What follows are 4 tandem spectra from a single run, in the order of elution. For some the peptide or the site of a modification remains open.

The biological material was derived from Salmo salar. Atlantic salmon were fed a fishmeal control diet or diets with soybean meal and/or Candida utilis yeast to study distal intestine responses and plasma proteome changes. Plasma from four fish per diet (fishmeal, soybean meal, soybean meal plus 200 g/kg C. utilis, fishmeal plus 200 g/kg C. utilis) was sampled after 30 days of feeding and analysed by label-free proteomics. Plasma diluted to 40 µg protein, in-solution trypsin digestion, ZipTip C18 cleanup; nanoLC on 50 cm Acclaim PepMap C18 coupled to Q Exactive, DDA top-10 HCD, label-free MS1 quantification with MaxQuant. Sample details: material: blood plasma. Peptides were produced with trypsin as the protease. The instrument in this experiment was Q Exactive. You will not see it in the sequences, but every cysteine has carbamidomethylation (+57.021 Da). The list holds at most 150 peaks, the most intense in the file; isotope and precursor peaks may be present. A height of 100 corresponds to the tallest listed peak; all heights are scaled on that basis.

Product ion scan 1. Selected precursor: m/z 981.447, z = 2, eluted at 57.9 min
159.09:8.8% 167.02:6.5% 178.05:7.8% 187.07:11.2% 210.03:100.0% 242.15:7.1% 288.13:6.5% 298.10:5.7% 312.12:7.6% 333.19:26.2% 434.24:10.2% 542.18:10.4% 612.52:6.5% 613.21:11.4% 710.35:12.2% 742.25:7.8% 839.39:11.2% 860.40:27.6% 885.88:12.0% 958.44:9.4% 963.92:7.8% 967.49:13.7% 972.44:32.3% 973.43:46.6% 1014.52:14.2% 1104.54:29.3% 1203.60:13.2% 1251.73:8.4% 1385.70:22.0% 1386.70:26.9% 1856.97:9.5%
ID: QDGEEAEVHKEFETWK (90%)
Modified residues: none | Protein match: Cystein proteinase inhibitor protein salarin (salarin, Q70SU8)
Explained peaks: 159.09 imm W | 333.19 y2 | 434.24 y3 | 542.18 b5-17 | 613.21 b6-17 | 710.35 y5 | 742.25 b7-17 | 839.39 y6 | 967.49 y7 | 972.44 precursor-18(2+) | 1104.54 y8 | 1203.60 y9 | 1385.70 y11-18 | 1386.70 y11-18 M+1

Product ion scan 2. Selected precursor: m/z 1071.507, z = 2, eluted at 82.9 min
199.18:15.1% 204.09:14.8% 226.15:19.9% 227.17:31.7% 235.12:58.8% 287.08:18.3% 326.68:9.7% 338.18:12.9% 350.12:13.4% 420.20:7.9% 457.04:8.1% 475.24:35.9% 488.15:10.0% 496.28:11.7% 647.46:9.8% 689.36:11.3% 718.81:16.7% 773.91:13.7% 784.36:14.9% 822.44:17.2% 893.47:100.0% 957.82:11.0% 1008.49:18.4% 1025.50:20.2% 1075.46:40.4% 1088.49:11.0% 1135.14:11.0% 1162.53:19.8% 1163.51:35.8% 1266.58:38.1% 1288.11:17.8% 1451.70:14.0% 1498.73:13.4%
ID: ILFNSDGQGSNN(deam)GFTIHYR at M+1 (80%)
Explained peaks: 199.18 a2 | 227.17 b2 | 338.18 y2 | 475.24 y3 | 689.36 y5 | 893.47 y7 | 1008.49 y8 | 1266.58 y11

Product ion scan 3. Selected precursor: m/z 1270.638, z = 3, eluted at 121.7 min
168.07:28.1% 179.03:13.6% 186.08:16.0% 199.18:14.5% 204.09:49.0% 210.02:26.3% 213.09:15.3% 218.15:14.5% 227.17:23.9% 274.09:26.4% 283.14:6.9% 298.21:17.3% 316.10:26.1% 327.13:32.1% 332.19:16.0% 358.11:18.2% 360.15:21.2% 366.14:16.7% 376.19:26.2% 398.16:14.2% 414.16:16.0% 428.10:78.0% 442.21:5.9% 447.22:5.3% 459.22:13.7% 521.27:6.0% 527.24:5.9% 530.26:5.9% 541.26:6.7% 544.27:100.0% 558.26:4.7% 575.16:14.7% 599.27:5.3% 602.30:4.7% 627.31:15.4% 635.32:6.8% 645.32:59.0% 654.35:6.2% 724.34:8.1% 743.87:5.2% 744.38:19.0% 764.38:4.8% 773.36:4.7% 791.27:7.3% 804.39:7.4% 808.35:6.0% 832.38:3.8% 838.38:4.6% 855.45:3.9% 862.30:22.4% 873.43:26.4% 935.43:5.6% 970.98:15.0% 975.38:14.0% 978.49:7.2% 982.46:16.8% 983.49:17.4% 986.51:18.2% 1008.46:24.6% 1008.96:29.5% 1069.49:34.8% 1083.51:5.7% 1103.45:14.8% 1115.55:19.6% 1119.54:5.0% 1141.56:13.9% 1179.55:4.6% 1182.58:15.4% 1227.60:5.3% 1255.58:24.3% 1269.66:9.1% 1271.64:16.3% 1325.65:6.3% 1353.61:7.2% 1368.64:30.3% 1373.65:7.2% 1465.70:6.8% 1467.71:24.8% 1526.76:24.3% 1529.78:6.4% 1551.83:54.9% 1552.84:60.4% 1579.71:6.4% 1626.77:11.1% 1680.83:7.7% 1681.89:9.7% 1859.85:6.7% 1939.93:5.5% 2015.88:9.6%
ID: SGIYHSGAN(deam)GVTLDLVEGDKINVVLWSGSSIFDNSR at M+2 (85%)
Modified residues: deamidation on N9
Explained peaks: 376.19 y3 | 558.26 b5 | 743.87 b15(2+) | 744.38 b15(2+) M+1 | 773.36 b8 | 935.43 b19-17(2+) | 982.46 y9 | 1069.49 y10 | 1255.58 y11 | 1368.64 y12 | 1373.65 b14 | 1467.71 y13 | 1680.83 y15

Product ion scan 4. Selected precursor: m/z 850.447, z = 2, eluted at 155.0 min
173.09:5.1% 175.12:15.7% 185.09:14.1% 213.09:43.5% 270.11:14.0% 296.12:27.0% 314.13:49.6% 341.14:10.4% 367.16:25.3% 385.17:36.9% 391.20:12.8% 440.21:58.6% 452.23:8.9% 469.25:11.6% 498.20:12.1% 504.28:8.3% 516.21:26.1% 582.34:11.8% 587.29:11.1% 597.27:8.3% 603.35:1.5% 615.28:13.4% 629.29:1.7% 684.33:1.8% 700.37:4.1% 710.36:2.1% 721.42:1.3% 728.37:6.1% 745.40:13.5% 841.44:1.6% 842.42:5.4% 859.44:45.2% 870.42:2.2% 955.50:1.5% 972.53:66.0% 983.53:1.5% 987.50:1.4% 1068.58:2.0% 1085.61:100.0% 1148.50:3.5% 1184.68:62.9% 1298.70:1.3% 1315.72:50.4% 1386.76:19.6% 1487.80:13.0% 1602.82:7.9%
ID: PDTAMVLINYIFFR (99%)
Modified residues: none | Protein match: Alpha-1-antitrypsin homolog (LOC106608112, A0A1S3SAE4)
Explained peaks: 173.09 internal-TA | 175.12 y1 | 185.09 a2 | 213.09 b2 | 296.12 b3-18 | 314.13 b3 | 367.16 b4-18 | 385.17 b4 | 391.20 internal-INY | 452.23 y3-17 | 469.25 y3 | 498.20 b5-18 | 504.28 internal-LINY | 516.21 b5 | 582.34 y4 | 587.29 a6 | 597.27 b6-18 | 615.28 b6 | 700.37 a7 | 710.36 b7-18 | 728.37 b7 | 745.40 y5 | 841.44 b8 | 842.42 y6-17 | 859.44 y6 | 972.53 y7 | 1068.58 y8-17 | 1085.61 y8 | 1184.68 y9 | 1298.70 y10-17 | 1315.72 y10 | 1386.76 y11 | 1487.80 y12 | 1602.82 y13